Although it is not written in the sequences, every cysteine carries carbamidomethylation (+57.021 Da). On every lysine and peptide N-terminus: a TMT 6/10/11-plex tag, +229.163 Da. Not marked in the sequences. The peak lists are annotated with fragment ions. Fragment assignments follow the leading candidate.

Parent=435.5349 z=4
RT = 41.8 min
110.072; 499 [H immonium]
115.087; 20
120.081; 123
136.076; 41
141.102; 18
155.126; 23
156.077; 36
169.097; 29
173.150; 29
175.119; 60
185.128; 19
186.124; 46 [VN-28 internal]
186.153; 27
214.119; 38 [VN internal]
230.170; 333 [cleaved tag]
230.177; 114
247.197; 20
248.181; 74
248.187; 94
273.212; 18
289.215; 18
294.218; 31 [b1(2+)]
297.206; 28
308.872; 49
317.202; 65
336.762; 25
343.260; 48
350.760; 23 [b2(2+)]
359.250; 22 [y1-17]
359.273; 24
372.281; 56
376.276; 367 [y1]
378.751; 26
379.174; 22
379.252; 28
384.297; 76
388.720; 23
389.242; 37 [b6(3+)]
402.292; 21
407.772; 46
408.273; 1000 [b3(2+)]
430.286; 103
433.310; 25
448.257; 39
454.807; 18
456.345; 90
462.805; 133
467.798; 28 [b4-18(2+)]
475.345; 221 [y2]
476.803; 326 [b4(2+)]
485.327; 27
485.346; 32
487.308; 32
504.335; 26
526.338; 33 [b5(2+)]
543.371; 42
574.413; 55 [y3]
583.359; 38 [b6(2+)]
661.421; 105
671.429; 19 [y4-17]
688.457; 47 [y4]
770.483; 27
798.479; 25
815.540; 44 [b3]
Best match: KLDHVNVVK
ID confidence: 0.99
PTMs: only the fixed ones; Precursor mass error: +1.8 ppm; Backbone bonds with an ion: 8 of 8; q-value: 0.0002; Protein match: Calcium/calmodulin-dependent protein kinase kinase 1 (CAMKK1, Q8N5S9); Location: 205-213; Species: Homo sapiens; Precursor neutral mass: 1738.110 Da; Residues whose order the peaks leave open: none

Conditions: Sampled organism(s): Homo sapiens. Proteins were proteolysed with trypsin. Setup: Q Exactive HF, HCD.